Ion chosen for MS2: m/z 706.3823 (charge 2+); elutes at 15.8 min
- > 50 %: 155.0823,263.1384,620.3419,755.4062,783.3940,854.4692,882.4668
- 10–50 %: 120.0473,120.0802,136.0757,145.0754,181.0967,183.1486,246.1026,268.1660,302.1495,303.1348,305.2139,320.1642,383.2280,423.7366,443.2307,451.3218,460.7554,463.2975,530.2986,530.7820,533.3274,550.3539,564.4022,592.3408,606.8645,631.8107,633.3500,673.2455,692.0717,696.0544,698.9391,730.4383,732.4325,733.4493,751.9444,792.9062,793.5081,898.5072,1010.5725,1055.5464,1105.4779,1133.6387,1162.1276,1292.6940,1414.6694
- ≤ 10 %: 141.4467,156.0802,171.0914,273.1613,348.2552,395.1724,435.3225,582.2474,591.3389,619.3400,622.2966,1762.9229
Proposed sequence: [+304.2071]-WEYVPLGPF
ID confidence: 0.98
Chemical formula: C65[13C]7H99N11[15N]2O16 | Calculated mass: 1410.7508 Da | Bond coverage: 5 of 8 | Protein: Fumarylacetoacetase (FAH, P16930) | Position in protein: 242-250 | Taxon: Homo sapiens | Order not shown by the fragments: W1-E2, P5-L6, P8-F9
Labelled peaks: 783.3940 b3 | 755.4062 a3 | 854.4692 a4 | 620.3419 b2 | 882.4668 b4 | 263.1384 y2 | 320.1642 y3 | 268.1660 int(PLG) | 463.2975 a1 | 120.0802 immonium F | 530.2986 y5 | 592.3408 a2 | 136.0757 immonium Y | 305.2139 whole tag | 302.1495 y3-H2O

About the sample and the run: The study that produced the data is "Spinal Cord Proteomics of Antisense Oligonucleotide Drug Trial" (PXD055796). The sample derives from Homo sapiens. Sample conditions: run type: fraction series; material: spinal cord tissue; extract: high-pH reversed-phase peptide fraction; fraction: 06. Digestion: trypsin. Spectra were acquired by HCD fragmentation; the instrument was Orbitrap Astral.